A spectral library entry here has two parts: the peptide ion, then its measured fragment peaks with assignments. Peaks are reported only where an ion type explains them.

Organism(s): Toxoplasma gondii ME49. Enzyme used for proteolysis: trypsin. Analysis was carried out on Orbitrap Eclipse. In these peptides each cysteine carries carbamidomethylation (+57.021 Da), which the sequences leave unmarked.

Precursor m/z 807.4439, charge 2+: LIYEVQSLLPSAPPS
m/z:136.075 height:7 ion:Imm-Y
m/z:169.097 height:2 ion:int(AP)
m/z:173.128 height:10 ion:int(SL-CO)
m/z:195.113 height:3 ion:int(PP)
m/z:199.180 height:4 ion:a2
m/z:201.123 height:9 ion:int(SL)
m/z:203.103 height:29 ion:y2
m/z:227.176 height:4 ion:b2
m/z:228.135 height:6 ion:int(VQ)
m/z:293.114 height:5 ion:int(YE)
m/z:296.198 height:3 ion:int(SLL-H2O)
m/z:300.156 height:100 ion:y3
m/z:314.208 height:4 ion:int(SLL)
m/z:371.193 height:3 ion:y4
m/z:392.183 height:3 ion:int(YEV)
m/z:406.198 height:2 ion:int(IYE)
m/z:505.269 height:3 ion:int(IYEV)
m/z:519.281 height:6 ion:b4
m/z:520.241 height:3 ion:int(YEVQ)
m/z:555.279 height:14 ion:y6
m/z:590.354 height:3 ion:a5
m/z:618.350 height:4 ion:b5
m/z:668.361 height:4 ion:y7
m/z:815.429 height:5 ion:b7-H2O
m/z:833.441 height:8 ion:b7
m/z:928.512 height:5 ion:b8-H2O
m/z:946.524 height:7 ion:b8
m/z:1059.604 height:4 ion:b9
Estimated probability: 0.99

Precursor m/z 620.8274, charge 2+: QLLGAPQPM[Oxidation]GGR
m/z:86.096 height:9 ion:Imm-L/I
m/z:101.071 height:5 ion:a1
m/z:129.065 height:4 ion:int(GA)
m/z:169.096 height:5 ion:int(AP)
m/z:171.112 height:4 ion:int(LG)
m/z:175.119 height:5 ion:y1
m/z:214.155 height:44 ion:a2
m/z:224.139 height:17 ion:b2-H2O
m/z:226.119 height:12 ion:int(PQ)
m/z:242.150 height:22 ion:b2
m/z:289.163 height:4 ion:y3
m/z:337.224 height:4 ion:b3-H2O
m/z:338.207 height:26 ion:b3-NH3
m/z:355.234 height:14 ion:b3
m/z:379.685 height:26 ion:y7++
m/z:394.245 height:7 ion:b4-H2O
m/z:395.229 height:31 ion:b4-NH3
m/z:412.253 height:3 ion:b4
m/z:415.204 height:4 ion:y8++
m/z:465.284 height:10 ion:b5-H2O
m/z:466.269 height:4 ion:b5-NH3
m/z:469.252 height:14 ion:y5-CH4SO
m/z:483.292 height:4 ion:b5
m/z:500.255 height:5 ion:y10++
m/z:533.253 height:33 ion:y5
m/z:611.819 height:35 ion:parent-H2O++
m/z:694.364 height:66 ion:y7-CH4SO
m/z:708.401 height:3 ion:b7
m/z:758.362 height:100 ion:y7
m/z:765.400 height:8 ion:y8-CH4SO
m/z:822.423 height:39 ion:y9-CH4SO
m/z:829.401 height:8 ion:y8
m/z:886.421 height:53 ion:y9
m/z:935.506 height:48 ion:y10-CH4SO
m/z:999.505 height:46 ion:y10
m/z:1112.591 height:3 ion:y11
Estimated probability: 0.99

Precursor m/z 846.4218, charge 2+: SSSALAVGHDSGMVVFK
m/z:110.070 height:17 ion:Imm-H
m/z:120.080 height:27 ion:Imm-F
m/z:129.102 height:38 ion:y1-H2O
m/z:130.086 height:22 ion:y1-NH3
m/z:147.113 height:33 ion:y1
m/z:185.129 height:15 ion:int(AL)
m/z:244.094 height:25 ion:b3-H2O
m/z:294.182 height:70 ion:y2
m/z:315.130 height:63 ion:b4-H2O
m/z:499.249 height:17 ion:b6-H2O
m/z:680.371 height:17 ion:y6
m/z:767.412 height:37 ion:y7
m/z:882.429 height:36 ion:y8
m/z:1019.506 height:34 ion:y9
m/z:1076.521 height:100 ion:y10
m/z:1175.592 height:48 ion:y11
m/z:1200.536 height:49 ion:b13
m/z:1246.628 height:46 ion:y12
m/z:1299.594 height:48 ion:b14
m/z:1359.716 height:21 ion:y13
m/z:1398.676 height:31 ion:b15
Estimated probability: 0.99

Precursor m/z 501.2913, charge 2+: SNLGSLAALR
m/z:86.096 height:84 ion:Imm-L/I
m/z:175.119 height:20 ion:y1
m/z:185.055 height:10 ion:b2-NH3
m/z:202.082 height:56 ion:b2
m/z:359.240 height:13 ion:y3
m/z:430.279 height:18 ion:y4
m/z:543.353 height:18 ion:y5
m/z:630.398 height:35 ion:y6
m/z:687.415 height:100 ion:y7
m/z:800.502 height:37 ion:y8
Estimated probability: 0.99